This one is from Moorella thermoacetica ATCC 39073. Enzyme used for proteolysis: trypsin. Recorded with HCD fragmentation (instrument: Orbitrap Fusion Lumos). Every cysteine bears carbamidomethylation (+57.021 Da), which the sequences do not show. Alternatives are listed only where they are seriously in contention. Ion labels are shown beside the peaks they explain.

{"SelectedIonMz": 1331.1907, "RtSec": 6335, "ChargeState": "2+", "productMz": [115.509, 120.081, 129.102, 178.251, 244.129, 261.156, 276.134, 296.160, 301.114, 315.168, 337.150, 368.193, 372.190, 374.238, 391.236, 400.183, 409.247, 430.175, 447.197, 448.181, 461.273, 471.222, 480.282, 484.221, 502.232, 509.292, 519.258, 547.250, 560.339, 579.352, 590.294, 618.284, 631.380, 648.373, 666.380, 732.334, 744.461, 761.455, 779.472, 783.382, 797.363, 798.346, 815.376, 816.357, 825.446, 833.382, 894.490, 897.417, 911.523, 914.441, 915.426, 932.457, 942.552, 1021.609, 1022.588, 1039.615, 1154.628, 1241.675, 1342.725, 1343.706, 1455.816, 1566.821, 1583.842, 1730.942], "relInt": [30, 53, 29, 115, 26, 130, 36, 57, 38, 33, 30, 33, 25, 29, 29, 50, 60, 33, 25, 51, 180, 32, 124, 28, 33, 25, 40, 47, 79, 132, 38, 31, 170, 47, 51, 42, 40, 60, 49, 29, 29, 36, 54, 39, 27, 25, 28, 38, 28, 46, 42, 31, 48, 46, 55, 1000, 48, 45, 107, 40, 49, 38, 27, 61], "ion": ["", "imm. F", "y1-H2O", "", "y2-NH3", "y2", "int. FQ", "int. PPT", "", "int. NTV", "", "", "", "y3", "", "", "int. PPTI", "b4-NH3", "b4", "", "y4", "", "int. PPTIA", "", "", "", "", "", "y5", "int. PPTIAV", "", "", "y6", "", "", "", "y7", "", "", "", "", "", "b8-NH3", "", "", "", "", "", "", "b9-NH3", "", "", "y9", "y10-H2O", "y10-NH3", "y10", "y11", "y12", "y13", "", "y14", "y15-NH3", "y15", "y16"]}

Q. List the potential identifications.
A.
1) FNGQVANTVFQITSDPPTIAVSINK (probable)